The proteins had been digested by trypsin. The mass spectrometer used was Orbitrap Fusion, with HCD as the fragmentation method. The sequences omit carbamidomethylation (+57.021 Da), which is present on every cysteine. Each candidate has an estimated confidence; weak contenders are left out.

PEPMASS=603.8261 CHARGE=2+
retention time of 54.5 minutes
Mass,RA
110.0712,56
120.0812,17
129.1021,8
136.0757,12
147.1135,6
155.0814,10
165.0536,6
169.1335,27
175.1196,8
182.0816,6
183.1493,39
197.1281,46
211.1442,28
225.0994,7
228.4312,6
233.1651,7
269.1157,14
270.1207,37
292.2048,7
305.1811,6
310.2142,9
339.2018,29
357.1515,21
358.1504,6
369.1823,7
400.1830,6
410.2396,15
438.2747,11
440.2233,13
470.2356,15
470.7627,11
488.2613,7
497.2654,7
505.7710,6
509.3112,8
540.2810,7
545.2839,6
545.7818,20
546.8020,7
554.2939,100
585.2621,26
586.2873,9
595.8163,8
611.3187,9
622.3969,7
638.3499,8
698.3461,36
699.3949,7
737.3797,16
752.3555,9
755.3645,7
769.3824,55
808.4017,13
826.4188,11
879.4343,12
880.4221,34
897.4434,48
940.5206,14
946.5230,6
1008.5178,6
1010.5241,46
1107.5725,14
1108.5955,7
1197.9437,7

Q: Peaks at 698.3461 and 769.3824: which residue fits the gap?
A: The gap equals 71.0363 and corresponds to alanine (A), which has a residue mass of 71.0371.

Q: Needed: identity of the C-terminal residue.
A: Asparagine (N)

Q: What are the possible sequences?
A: VPLQALDLSHN, probability 99%

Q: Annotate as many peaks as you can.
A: 110.07 imm H; 169.13 a2; 183.15 int PL-CO; 197.13 b2; 211.14 int PL; 225.10 int SH; 270.12 y2; 292.20 b3-H2O; 310.21 b3; 339.20 int PLQ; 357.15 y3; 410.24 int PLQA; 438.27 b4; 440.22 y8-H2O(2+); 470.24 y4; 505.77 y9(2+); 509.31 b5; 545.28 y10-H2O(2+); 545.78 y10-NH3(2+); 554.29 y10(2+); 585.26 y5; 622.40 b6; 638.35 int PLQALD; 698.35 y6; 752.36 y7-NH3; 769.38 y7; 879.43 y8-H2O; 880.42 y8-NH3; 897.44 y8; 1010.52 y9; 1107.57 y10

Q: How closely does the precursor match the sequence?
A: The m/z should be 603.8275 in theory, so the error is -2.3 ppm.

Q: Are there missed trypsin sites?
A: There are none.

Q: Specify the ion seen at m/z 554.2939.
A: m/z 554.2939, ion y10(2+), the last 10 residues (PLQALDLSHN), charge 2+.